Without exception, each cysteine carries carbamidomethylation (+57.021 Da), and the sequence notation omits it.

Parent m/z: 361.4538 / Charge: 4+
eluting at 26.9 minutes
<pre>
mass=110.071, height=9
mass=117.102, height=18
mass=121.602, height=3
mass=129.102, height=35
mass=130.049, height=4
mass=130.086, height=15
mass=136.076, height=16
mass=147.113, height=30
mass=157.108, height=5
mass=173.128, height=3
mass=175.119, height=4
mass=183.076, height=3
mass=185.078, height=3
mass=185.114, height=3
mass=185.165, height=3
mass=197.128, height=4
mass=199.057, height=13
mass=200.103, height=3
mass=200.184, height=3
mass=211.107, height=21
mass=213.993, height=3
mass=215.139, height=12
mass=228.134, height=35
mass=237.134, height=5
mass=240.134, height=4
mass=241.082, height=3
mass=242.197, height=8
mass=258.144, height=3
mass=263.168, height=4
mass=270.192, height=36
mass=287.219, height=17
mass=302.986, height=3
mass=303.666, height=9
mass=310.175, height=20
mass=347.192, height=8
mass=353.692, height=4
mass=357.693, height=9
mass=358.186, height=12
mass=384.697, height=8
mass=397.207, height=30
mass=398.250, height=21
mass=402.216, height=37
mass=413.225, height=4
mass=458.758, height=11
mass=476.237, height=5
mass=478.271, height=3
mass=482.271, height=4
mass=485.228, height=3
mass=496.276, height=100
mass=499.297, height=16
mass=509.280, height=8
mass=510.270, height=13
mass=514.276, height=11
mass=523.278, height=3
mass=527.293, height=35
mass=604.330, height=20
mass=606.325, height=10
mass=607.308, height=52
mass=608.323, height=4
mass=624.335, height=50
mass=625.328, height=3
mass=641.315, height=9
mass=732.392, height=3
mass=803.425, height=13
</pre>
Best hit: RLQEIAQKEAEK
Estimated confidence: almost certain
Molecular formula: C61H107N19O21; Theoretical neutral mass: 1441.7889 Da; Explained intensity: 41%; Cleavages seen: 9 of 11; Protein match: Ribonucleases P/MRP protein subunit POP1 (POP1, Q99575); Measured neutral mass: 1441.786 Da; Order not shown by the fragments: R1-L2, A10-E11
Ion assignments:
<pre>
mass=110.071, height=9 ?
mass=117.102, height=18 ?
mass=121.602, height=3 ?
mass=129.102, height=35 y1-H2O
mass=130.049, height=4 ?
mass=130.086, height=15 y1-NH3
mass=136.076, height=16 ?
mass=147.113, height=30 y1
mass=157.108, height=5 ?
mass=173.128, height=3 ?
mass=175.119, height=4 ?
mass=183.076, height=3 ?
mass=185.078, height=3 ?
mass=185.114, height=3 ?
mass=185.165, height=3 ?
mass=197.128, height=4 ?
mass=199.057, height=13 ?
mass=200.103, height=3 ?
mass=200.184, height=3 ?
mass=211.107, height=21 ?
mass=213.993, height=3 ?
mass=215.139, height=12 ?
mass=228.134, height=35 ?
mass=237.134, height=5 ?
mass=240.134, height=4 ?
mass=241.082, height=3 ?
mass=242.197, height=8 a2
mass=258.144, height=3 y2-H2O
mass=263.168, height=4 ?
mass=270.192, height=36 b2
mass=287.219, height=17 ?
mass=302.986, height=3 ?
mass=303.666, height=9 ?
mass=310.175, height=20 ?
mass=347.192, height=8 y3
mass=353.692, height=4 ?
mass=357.693, height=9 y6-H2O++
mass=358.186, height=12 y6-NH3++
mass=384.697, height=8 ?
mass=397.207, height=30 ?
mass=398.250, height=21 b3
mass=402.216, height=37 y7++
mass=413.225, height=4 ?
mass=458.758, height=11 y8++
mass=476.237, height=5 y4
mass=478.271, height=3 ?
mass=482.271, height=4 ?
mass=485.228, height=3 ?
mass=496.276, height=100 ?
mass=499.297, height=16 a4
mass=509.280, height=8 b4-H2O
mass=510.270, height=13 b4-NH3
mass=514.276, height=11 y9-H2O++
mass=523.278, height=3 y9++
mass=527.293, height=35 b4
mass=604.330, height=20 y5
mass=606.325, height=10 ?
mass=607.308, height=52 ?
mass=608.323, height=4 ?
mass=624.335, height=50 ?
mass=625.328, height=3 ?
mass=641.315, height=9 ?
mass=732.392, height=3 y6
mass=803.425, height=13 y7
</pre>

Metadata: The analysed material came from Homo sapiens. Digestion protease: trypsin. The fragmentation method was HCD.